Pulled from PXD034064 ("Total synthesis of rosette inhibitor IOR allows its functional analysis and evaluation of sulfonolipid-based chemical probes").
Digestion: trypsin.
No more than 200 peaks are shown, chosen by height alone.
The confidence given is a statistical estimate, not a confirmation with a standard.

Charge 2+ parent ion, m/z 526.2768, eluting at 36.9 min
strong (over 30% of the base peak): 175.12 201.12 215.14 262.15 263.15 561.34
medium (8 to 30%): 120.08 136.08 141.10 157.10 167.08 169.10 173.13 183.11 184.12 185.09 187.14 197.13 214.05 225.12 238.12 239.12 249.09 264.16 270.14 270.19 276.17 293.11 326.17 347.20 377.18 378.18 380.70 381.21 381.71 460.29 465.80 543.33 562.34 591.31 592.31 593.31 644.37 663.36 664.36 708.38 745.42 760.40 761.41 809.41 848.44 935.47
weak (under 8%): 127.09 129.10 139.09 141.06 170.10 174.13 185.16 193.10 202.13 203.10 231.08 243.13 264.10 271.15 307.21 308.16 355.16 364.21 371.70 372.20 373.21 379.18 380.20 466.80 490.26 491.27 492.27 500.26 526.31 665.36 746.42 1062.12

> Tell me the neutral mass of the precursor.
It is 1050.539 Da, since (m/z − 1.00728) × 2 gives that value.

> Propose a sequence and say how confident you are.
ELTM(+15.99)TLATR (0.99)

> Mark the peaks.
* 561.34 = y5
* 175.12 = y1
* 215.14 = a2
* 745.42 = y7-CH4SO
* 347.20 = y3
* 460.29 = y4
* 644.37 = y6-CH4SO
* 326.17 = b3-H2O
* 562.34 = y5 iso1
* 276.17 = y2
* 225.12 = b2-H2O
* 708.38 = y6
* 543.33 = y5-H2O
* 809.41 = y7
* 746.42 = y7-CH4SO iso1
* 243.13 = b2

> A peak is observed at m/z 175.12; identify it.
The peak at m/z 175.12 belongs to y1, i.e. the last residue (R), charge 1+.